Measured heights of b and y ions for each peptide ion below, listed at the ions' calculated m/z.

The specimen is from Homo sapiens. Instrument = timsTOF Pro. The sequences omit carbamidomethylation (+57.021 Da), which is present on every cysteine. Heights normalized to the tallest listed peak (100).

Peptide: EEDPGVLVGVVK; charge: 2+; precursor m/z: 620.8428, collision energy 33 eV
[402.271]=35.8 "y_4"
[501.340]=100.0 "y_5"
[528.194]=48.6 "b_5"
[614.424]=74.5 "y_6"
[627.262]=45.8 "b_6"
[713.492]=59.9 "y_7"
[770.513]=90.1 "y_8"
[839.415]=41.5 "b_8"
[867.566]=71.2 "y_9"
[896.436]=29.7 "b_9"
[982.593]=29.2 "y_10"
[1111.636]=34.9 "y_11"

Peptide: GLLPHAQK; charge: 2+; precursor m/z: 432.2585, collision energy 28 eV
[275.171]=51.6 "y_2"
[346.208]=91.1 "y_3"
[483.267]=69.8 "y_4"
[580.320]=100.0 "y_5"
[693.404]=17.3 "y_6"

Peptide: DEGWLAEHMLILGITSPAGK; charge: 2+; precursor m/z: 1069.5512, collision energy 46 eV
[488.178]=57.5 "b_4"
[560.304]=45.8 "y_6"
[673.388]=58.2 "y_7"
[843.493]=55.6 "y_9"
[1069.441]=52.9 "b_9"
[1295.609]=37.9 "b_11"
[1466.804]=100.0 "y_14"
[1537.841]=70.6 "y_15"

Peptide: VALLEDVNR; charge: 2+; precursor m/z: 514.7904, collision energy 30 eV
[388.230]=32.4 "y_3"
[503.257]=13.6 "y_4"
[632.300]=78.0 "y_5"
[641.350]=38.8 "b_6"
[740.419]=47.6 "b_7"
[745.384]=100.0 "y_6"
[858.468]=54.8 "y_7"
[929.505]=24.4 "y_8"

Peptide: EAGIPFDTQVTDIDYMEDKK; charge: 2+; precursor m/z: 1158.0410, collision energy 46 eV
[258.108]=57.3 "b_3"
[371.193]=100.0 "b_4"
[390.235]=28.7 "y_3"
[615.314]=87.6 "b_6"
[650.318]=22.5 "y_5"
[730.341]=28.7 "b_7"
[831.388]=20.2 "b_8"
[928.408]=57.3 "y_7"
[959.447]=30.9 "b_9"
[1041.492]=79.8 "y_8"
[1058.515]=60.7 "b_10"
[1156.519]=61.8 "y_9"
[1159.563]=20.8 "b_11"
[1257.567]=20.2 "y_10"